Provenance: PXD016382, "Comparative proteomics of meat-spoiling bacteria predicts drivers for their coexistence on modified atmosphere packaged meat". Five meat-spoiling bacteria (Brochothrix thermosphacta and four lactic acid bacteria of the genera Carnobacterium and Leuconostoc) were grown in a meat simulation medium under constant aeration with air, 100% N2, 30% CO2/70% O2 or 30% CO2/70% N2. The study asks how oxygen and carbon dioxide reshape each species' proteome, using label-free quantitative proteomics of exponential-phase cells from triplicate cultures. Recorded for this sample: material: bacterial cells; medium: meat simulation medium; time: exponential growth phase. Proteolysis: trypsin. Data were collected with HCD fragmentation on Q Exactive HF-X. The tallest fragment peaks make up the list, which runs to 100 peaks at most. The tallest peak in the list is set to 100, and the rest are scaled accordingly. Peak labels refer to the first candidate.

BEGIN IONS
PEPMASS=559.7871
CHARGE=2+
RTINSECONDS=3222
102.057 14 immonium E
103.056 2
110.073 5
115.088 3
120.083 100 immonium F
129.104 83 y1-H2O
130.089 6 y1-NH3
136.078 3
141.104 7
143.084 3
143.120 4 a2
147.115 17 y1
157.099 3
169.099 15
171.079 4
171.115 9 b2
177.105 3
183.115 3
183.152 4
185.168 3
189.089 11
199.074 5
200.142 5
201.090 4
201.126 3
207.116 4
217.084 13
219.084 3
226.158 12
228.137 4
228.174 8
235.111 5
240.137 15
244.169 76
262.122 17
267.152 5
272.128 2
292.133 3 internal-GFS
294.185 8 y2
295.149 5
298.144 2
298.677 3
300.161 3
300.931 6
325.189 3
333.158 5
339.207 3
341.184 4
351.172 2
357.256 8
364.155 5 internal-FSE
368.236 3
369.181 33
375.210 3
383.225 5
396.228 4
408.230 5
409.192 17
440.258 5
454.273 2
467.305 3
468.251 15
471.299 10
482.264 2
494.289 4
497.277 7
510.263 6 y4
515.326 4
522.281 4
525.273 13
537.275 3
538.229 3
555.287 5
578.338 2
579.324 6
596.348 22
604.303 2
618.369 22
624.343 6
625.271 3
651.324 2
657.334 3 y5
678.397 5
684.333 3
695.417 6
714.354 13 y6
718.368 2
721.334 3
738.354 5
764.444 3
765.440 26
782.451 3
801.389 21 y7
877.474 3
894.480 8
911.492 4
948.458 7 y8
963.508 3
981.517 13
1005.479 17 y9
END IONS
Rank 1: LGFSGFSEFK
Match confidence: 99%
Modifications: none; Elemental formula: C54H75N11O15; Theoretical neutral mass: 1117.5444 Da; Intensity explained: 35%; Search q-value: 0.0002; From protein: MurR/RpiR family transcriptional regulator (RAK27_01590, A0AAW9K0N9); Position in protein: 58-67; Order not fixed by the main ion series: S7-E8